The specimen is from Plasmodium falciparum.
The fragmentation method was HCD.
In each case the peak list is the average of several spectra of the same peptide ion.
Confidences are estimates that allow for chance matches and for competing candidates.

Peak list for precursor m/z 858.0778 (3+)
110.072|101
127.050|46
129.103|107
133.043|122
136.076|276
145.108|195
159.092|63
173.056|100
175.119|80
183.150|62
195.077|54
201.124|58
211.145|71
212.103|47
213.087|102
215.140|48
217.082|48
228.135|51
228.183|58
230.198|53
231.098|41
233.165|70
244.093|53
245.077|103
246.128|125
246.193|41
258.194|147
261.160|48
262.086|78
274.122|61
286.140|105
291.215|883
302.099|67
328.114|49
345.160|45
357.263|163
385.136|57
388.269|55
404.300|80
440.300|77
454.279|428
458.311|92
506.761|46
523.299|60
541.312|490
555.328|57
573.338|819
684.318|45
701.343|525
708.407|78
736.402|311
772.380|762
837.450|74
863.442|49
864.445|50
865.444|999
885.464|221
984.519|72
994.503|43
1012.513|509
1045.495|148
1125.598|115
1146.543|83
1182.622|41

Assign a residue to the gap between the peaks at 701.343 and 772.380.
That is a gap of 71.037, so it matches alanine (A) (residue mass 71.037).

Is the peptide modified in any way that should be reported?
The answer is yes: an iTRAQ 4-plex tag on the N-terminus, carbamidomethylation on C13, carbamidomethylation on C16 and an iTRAQ 4-plex tag on K19.

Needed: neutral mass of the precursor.
Taking the proton mass 1.00728 off the m/z and then multiplying by 3 gives 2571.212 Da.

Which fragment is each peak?
133.043: Imm-C(cam)
136.076: Imm-Y
145.108: cleaved tag
173.056: GD internal
201.124: VT internal
213.087: ET-H2O internal
217.082: TD internal
230.198: a1+
231.098: ET internal
233.165: FL-CO internal
245.077: DE internal
246.128: C[+57.0215]I-CO internal
258.194: b1+
261.160: FL internal
262.086: TC[+57.0215] internal
274.122: C[+57.0215]I internal
286.140: LGD internal
291.215: y1+
302.099: GDE internal
345.160: C[+57.0215]IA internal
357.263: b2+
440.300: b3-H2O+
454.279: y2+
458.311: b3+
523.299: y3-H2O+
541.312: y3+
555.328: b4-H2O+
573.338: b4+
684.318: y4-NH3+
701.343: y4+
708.407: a5+
736.402: b5+
772.380: y5+
837.450: a6+
865.444: b6+
885.464: y6+
984.519: a7+
994.503: b7-H2O+
1012.513: b7+
1045.495: y7+
1125.598: b8+
1146.543: y8+
1182.622: b9+

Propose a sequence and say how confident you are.
[+144.1021]-LVTDYEFLGDETC[+57.0215]IAC[+57.0215]SYK[+144.1021], confident, 99%

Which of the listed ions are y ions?
y1, y2, y3, y4, y5, y6, y7 and y8.